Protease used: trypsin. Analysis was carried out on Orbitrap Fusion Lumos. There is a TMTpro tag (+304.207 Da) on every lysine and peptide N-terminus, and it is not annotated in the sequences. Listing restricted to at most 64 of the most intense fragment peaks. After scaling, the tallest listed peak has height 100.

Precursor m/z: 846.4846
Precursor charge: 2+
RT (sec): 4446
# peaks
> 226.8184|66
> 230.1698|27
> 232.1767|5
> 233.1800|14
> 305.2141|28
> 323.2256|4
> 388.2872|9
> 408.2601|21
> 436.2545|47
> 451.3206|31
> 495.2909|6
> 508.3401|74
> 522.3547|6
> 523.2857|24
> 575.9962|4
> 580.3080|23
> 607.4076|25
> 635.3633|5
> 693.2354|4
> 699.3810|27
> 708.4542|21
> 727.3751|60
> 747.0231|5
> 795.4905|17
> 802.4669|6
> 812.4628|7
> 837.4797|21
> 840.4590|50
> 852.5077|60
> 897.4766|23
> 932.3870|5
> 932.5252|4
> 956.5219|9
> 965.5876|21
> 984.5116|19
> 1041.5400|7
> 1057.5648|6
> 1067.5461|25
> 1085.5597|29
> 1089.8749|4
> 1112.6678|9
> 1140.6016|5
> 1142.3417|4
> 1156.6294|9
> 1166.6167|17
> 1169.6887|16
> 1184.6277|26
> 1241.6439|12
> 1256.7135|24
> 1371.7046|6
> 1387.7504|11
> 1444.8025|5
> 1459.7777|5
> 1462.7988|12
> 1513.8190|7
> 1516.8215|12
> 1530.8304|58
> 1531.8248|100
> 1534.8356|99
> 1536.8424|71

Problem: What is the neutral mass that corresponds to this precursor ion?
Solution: Neutral mass = 2 × (m/z − 1.00728) = 1690.955 Da.

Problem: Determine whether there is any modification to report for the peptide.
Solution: No modifications to list.

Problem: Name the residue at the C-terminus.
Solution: K (lysine).

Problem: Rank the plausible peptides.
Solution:
#1 MSGFLGSTVGK, 99%

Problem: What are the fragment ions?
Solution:
ion	m/z
y1	451.3206
y2	508.3401
y3	607.4076
y4	708.4542
y5	795.4905
y6	852.5077
y7	965.5876
y8	1112.6678
y9	1169.6887
y10	1256.7135
b1	436.2545
b2	523.2857
b3	580.3080
b4	727.3751
b5	840.4590
b6	897.4766
b7	984.5116
b8	1085.5597
b9	1184.6277
b10	1241.6439
b8-H2O	1067.5461
b9-H2O	1166.6167
a1	408.2601
a2	495.2909
a4	699.3810
a5	812.4628
a7	956.5219
a8	1057.5648
a9	1156.6294
precursor-H2O 2+	837.4797
whole tag	305.2141

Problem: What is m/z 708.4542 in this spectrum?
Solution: That peak, m/z 708.4542, is y4: the last 4 residues (TVGK), charge 1+.

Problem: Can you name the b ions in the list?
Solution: b1, b2, b3, b4, b5, b6, b7, b8, b9 and b10.

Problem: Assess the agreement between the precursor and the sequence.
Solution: The error is -1.6 ppm, given a calculated m/z of 846.4859.

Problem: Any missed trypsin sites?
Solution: No site was missed.